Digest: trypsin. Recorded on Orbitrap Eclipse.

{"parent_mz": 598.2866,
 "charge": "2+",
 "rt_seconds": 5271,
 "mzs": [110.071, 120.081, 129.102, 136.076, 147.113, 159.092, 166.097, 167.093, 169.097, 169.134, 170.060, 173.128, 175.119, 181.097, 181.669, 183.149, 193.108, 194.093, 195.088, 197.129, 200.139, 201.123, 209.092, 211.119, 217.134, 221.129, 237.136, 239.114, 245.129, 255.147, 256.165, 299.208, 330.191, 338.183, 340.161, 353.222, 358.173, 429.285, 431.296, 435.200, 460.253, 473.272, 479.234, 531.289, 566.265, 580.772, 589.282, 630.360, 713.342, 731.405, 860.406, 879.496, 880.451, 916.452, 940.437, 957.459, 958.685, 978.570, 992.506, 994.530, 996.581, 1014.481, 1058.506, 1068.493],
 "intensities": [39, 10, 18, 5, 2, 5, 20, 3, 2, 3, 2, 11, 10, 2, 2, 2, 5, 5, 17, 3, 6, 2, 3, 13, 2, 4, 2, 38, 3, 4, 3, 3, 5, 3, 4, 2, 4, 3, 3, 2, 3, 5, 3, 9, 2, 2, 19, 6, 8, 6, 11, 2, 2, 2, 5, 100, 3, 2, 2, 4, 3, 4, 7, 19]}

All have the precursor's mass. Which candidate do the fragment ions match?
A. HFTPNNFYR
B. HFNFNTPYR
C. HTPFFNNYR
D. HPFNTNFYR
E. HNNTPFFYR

HTPFFNNYR, option C. Matched b and y ions by option: 4 for A, 3 for B, 9 for C, 3 for D and 3 for E.

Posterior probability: 99%
Interpreted peaks: 175.119: y1; 338.183: y2; 566.265: y4; 713.342: y5; 860.406: y6; 957.459: y7; 479.234: y7^2; 1058.506: y8; 239.114: b2; 435.200: y3-NH3; 940.437: y7-NH3; 211.119: a2; 589.282: parent-H2O^2; 217.134: internal-PF-CO; 245.129: internal-PF; 110.071: imm(H); 120.081: imm(F); 136.076: imm(Y)